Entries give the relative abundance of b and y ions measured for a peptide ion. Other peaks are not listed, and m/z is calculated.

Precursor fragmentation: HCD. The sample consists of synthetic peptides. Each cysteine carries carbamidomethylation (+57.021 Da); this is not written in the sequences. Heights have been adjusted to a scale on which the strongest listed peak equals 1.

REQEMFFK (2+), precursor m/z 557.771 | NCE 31
147.113, Intensität 1.00 "y1"
272.130, Intensität 0.07 "b4 2+"
286.151, Intensität 0.05 "b2"
294.181, Intensität 0.76 "y2"
337.650, Intensität 0.02 "b5 2+"
414.210, Intensität 0.05 "b3"
441.250, Intensität 0.12 "y3"
479.721, Intensität 0.01 "y7 2+"
484.718, Intensität 0.01 "b7 2+"
543.252, Intensität 0.44 "b4"
572.290, Intensität 0.10 "y4"
674.293, Intensität 0.61 "b5"
821.361, Intensität 0.97 "b6"
829.391, Intensität 0.01 "y6"
958.434, Intensität 0.01 "y7"
968.429, Intensität 0.37 "b7"

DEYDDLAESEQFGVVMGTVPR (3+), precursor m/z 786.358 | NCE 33
175.119, Intensität 0.24 "y1"
245.077, Intensität 0.32 "b2"
272.172, Intensität 0.23 "y2"
371.240, Intensität 0.10 "y3"
408.140, Intensität 0.10 "b3"
472.288, Intensität 0.11 "y4"
523.167, Intensität 0.07 "b4"
529.309, Intensität 1.00 "y5"
638.194, Intensität 0.07 "b5"
660.342, Intensität 0.92 "y12 2+"
660.350, Intensität 0.92 "y6"
751.278, Intensität 0.13 "b6"
759.418, Intensität 0.92 "y7"
822.315, Intensität 0.09 "b7"
858.487, Intensität 0.17 "y8"
915.508, Intensität 0.64 "y9"
1062.576, Intensität 0.35 "y10"
1190.635, Intensität 0.10 "y11"

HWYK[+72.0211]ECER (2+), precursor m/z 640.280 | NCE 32
175.119, Intensität 0.36 "y1"
304.162, Intensität 0.04 "y2"
324.146, Intensität 1.00 "b2"
408.687, Intensität 0.02 "b5 2+"
487.209, Intensität 0.08 "b3"
816.367, Intensität 0.07 "b5"

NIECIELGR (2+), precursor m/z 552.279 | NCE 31
175.119, Intensität 0.17 "y1"
228.134, Intensität 0.34 "b2"
232.140, Intensität 0.12 "y2"
345.224, Intensität 0.08 "y3"
357.177, Intensität 0.12 "b3"
438.716, Intensität 0.01 "y7 2+"
474.267, Intensität 0.26 "y4"
495.258, Intensität 0.03 "y8 2+"
517.208, Intensität 0.01 "b4"
587.351, Intensität 0.18 "y5"
630.292, Intensität 0.05 "b5"
747.382, Intensität 0.53 "y6"
759.334, Intensität 0.03 "b6"
872.418, Intensität 0.05 "b7"
876.424, Intensität 1.00 "y7"
989.508, Intensität 0.01 "y8"

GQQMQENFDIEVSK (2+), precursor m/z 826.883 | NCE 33
147.113, Intensität 0.36 "y1"
186.087, Intensität 1.00 "b2"
234.145, Intensität 0.83 "y2"
314.146, Intensität 0.89 "b3"
333.213, Intensität 0.51 "y3"
419.221, Intensität 0.11 "y7 2+"
445.186, Intensität 0.19 "b4"
462.256, Intensität 0.69 "y4"
575.340, Intensität 0.39 "y5"
690.367, Intensität 0.39 "y6"
837.435, Intensität 0.22 "y7"
951.478, Intensität 0.53 "y8"
1080.521, Intensität 0.60 "y9"
1208.579, Intensität 0.37 "y10"
1339.620, Intensität 0.54 "y11"
1467.678, Intensität 0.15 "y12"

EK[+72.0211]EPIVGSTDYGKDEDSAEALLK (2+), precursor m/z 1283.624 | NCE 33
147.113, Intensität 0.23 "y1"
260.197, Intensität 0.41 "y2"
330.166, Intensität 0.81 "b2"
459.209, Intensität 1.00 "b3"
669.345, Intensität 0.26 "b5"
731.430, Intensität 0.36 "y7"
768.414, Intensität 0.24 "b6"
949.455, Intensität 0.39 "y18 2+"
1054.523, Intensität 0.72 "y20 2+"
1090.526, Intensität 0.41 "y10"
1275.643, Intensität 0.33 "y12"
1438.706, Intensität 0.38 "y13"
1654.781, Intensität 0.28 "y15"
1741.813, Intensität 0.26 "y16"
1798.834, Intensität 0.52 "y17"

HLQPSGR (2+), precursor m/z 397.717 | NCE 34
175.119, Intensität 0.28 "y1"
232.140, Intensität 0.06 "y2"
251.150, Intensität 0.37 "b2"
319.172, Intensität 0.07 "y3"
329.188, Intensität 0.71 "y6 2+"
416.225, Intensität 0.02 "y4"
476.262, Intensität 1.00 "b4"

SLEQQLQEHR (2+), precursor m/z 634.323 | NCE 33
175.119, Intensität 1.00 "y1"
201.123, Intensität 0.23 "b2"
312.178, Intensität 0.25 "y2"
330.166, Intensität 0.12 "b3"
441.220, Intensität 0.11 "y3"
534.265, Intensität 0.09 "y8 2+"
569.279, Intensität 0.21 "y4"
682.363, Intensität 0.24 "y5"
810.422, Intensität 0.26 "y6"
938.480, Intensität 0.24 "y7"
956.468, Intensität 0.35 "b8"
1067.523, Intensität 0.27 "y8"

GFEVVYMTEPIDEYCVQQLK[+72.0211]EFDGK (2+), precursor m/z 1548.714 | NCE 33
204.134, Intensität 0.24 "y2"
205.097, Intensität 0.42 "b2"
319.161, Intensität 0.22 "y3"
334.140, Intensität 1.00 "b3"
433.208, Intensität 0.81 "b4"
466.230, Intensität 0.40 "y4"
532.277, Intensität 0.19 "b5"
595.272, Intensität 0.18 "y5"
695.340, Intensität 0.12 "b6"
795.388, Intensität 0.41 "y6"
908.472, Intensität 0.27 "y7"
1036.531, Intensität 0.14 "y8"
1164.589, Intensität 0.15 "y9"
1263.658, Intensität 0.15 "y10"